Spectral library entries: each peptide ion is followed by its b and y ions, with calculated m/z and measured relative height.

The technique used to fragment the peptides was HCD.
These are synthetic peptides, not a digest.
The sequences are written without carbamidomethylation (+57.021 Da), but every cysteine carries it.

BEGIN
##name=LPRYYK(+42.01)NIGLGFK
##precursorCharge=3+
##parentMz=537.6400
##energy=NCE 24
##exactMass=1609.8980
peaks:
147.113, 2 <y1>; 294.181, 1 <y2>; 317.700, 2 <y6(2+)>; 351.203, 7 <y3>
432.242, 19 <b6(2+)>; 459.774, 2 <y8(2+)>; 464.287, 5 <y4>; 489.264, 30 <b7(2+)>
521.308, 65 <y5>; 545.806, 15 <b8(2+)>; 574.317, 3 <b9(2+)>; 634.392, 14 <y6>
693.372, 6 <b5>; 700.888, 13 <y11(2+)>; 748.435, 28 <y7>; 749.414, 100 <y12(2+)>
863.477, 7 <b6>; 918.541, 3 <y8>; 977.520, 17 <b7>; 1147.626, 1 <b9>
END

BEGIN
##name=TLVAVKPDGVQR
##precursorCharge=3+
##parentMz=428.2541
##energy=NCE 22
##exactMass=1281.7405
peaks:
215.139, 19 <b2>; 314.207, 2 <b3>; 400.225, 5 <y7(2+)>; 449.759, 5 <y8(2+)>
459.267, 2 <y4>; 485.277, 25 <y9(2+)>; 534.812, 100 <y10(2+)>; 591.354, 3 <y11(2+)>
671.347, 15 <y6>; 799.442, 1 <y7>
END

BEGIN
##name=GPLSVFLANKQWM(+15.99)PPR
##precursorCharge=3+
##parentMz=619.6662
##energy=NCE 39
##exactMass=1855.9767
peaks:
155.081, 100 <b2>; 175.119, 19 <y1>; 268.166, 13 <b3>; 272.172, 8 <y2>
355.198, 9 <b4>; 369.224, 69 <y3>; 454.266, 2 <b5>; 479.750, 5 <y7(2+)>
516.260, 16 <y4>; 536.771, 4 <y8(2+)>; 572.290, 7 <y9(2+)>; 628.832, 5 <y10(2+)>
671.369, 2 <b12(2+)>; 702.339, 38 <y5>; 751.900, 1 <y12(2+)>; 795.417, 4 <y13(2+)>
830.398, 25 <y6>; 851.958, 2 <y14(2+)>; 958.493, 8 <y7>; 1072.536, 9 <y8>
1143.573, 12 <y9>; 1256.657, 3 <y10>
END

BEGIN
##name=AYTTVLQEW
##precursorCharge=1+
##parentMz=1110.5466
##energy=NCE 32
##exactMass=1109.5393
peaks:
205.097, 88 <y1>; 235.108, 100 <b2>; 334.140, 38 <y2>; 336.155, 66 <b3>
437.203, 53 <b4>; 462.198, 25 <y3>; 536.271, 97 <b5>; 575.282, 22 <y4>
649.356, 38 <b6>; 777.414, 12 <b7>; 906.457, 22 <b8>
END

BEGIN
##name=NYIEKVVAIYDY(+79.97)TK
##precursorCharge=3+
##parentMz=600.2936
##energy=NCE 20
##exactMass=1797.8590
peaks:
147.113, 2 <y1>; 278.114, 25 <b2>; 385.144, 31 <y5(2+)>; 391.198, 7 <b3>
423.740, 3 <b7(2+)>; 441.686, 17 <y6(2+)>; 459.258, 13 <b8(2+)>; 477.204, 3 <y7(2+)>
491.190, 4 <y3>; 515.800, 9 <b9(2+)>; 526.739, 3 <y8(2+)>; 606.217, 29 <y4>
640.320, 2 <y10(2+)>; 704.842, 14 <y11(2+)>; 747.404, 12 <b6>; 761.384, 100 <y12(2+)>
769.280, 74 <y5>; 846.472, 7 <b7>; 882.365, 16 <y6>; 917.509, 31 <b8>
953.402, 18 <y7>; 1030.593, 14 <b9>
END

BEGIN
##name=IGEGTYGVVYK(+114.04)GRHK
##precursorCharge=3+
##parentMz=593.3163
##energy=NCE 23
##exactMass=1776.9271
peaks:
171.113, 12 <b2>; 300.155, 5 <b3>; 497.294, 1 <y4>; 501.286, 1 <y7(2+)>
579.331, 6 <y9(2+)>; 660.862, 9 <y10(2+)>; 711.386, 7 <y11(2+)>; 739.897, 34 <y12(2+)>
804.418, 36 <y13(2+)>; 816.418, 1 <b14(2+)>; 832.929, 100 <y14(2+)>
END

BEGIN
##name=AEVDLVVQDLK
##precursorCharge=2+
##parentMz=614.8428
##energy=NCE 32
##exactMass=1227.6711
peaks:
147.113, 7 <y1>; 201.087, 100 <b2>; 260.197, 15 <y2>; 300.155, 31 <b3>
375.224, 15 <y3>; 415.182, 14 <b4>; 503.282, 21 <y4>; 528.266, 10 <b5>
602.351, 56 <y5>; 627.335, 4 <b6>; 701.419, 51 <y6>; 814.503, 31 <y7>
929.530, 58 <y8>; 1028.599, 42 <y9>; 1157.641, 1 <y10>
END

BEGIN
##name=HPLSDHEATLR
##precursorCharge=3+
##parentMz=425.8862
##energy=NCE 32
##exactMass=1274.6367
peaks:
175.119, 31 <y1>; 235.119, 28 <b2>; 275.635, 3 <b5(2+)>; 288.203, 6 <y2>
344.164, 25 <b6(2+)>; 363.698, 34 <y6(2+)>; 389.251, 25 <y3>; 408.685, 9 <b7(2+)>
421.212, 9 <y7(2+)>; 444.204, 3 <b8(2+)>; 460.288, 100 <y4>; 464.728, 44 <y8(2+)>
521.270, 50 <y9(2+)>; 550.262, 44 <b5>; 551.270, 9 <b10(2+)>; 569.796, 66 <y10(2+)>
589.330, 91 <y5>; 687.321, 6 <b6>; 726.389, 41 <y6>; 841.416, 16 <y7>
928.448, 59 <y8>; 1041.532, 19 <y9>
END

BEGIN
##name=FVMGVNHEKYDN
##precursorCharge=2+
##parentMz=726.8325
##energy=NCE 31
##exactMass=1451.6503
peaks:
133.061, 12 <y1>; 247.144, 100 <b2>; 248.088, 10 <y2>; 411.151, 8 <y3>
435.206, 14 <b4>; 534.274, 8 <b5>; 538.244, 27 <y9(2+)>; 539.246, 14 <y4>
603.292, 8 <b10(2+)>; 603.764, 86 <y10(2+)>; 653.298, 17 <y11(2+)>; 660.806, 43 <b11(2+)>
668.289, 24 <y5>; 785.376, 7 <b7>; 805.348, 22 <y6>; 914.419, 11 <b8>
919.390, 31 <y7>; 1042.514, 14 <b9>; 1075.480, 48 <y9>; 1206.521, 63 <y10>
END

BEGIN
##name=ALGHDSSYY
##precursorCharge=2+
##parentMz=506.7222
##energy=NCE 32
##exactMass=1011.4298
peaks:
182.081, 100 <y1>; 185.128, 2 <b2>; 345.145, 10 <y2>; 379.209, 8 <b4>
494.236, 16 <b5>; 581.268, 11 <b6>; 668.300, 32 <b7>; 828.316, 3 <y7>
831.363, 15 <b8>
END